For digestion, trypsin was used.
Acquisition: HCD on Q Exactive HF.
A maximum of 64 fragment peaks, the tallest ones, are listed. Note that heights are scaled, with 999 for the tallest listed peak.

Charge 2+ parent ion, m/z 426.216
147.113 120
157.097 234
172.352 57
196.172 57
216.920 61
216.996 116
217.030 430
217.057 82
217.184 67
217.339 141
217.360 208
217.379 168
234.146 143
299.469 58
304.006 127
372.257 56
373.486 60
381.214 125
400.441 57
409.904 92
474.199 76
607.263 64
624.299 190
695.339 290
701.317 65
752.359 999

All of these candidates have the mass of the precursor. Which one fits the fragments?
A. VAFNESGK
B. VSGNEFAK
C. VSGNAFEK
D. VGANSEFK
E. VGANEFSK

E; VGANEFSK. b and y ions that find a matching peak: 2 for A, 2 for B, 2 for C, 5 for D and 7 for E.

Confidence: 99%
Peak assignments:
147.113 y1
157.097 b2
234.146 y2
381.214 y3
624.299 y5
695.339 y6
752.359 y7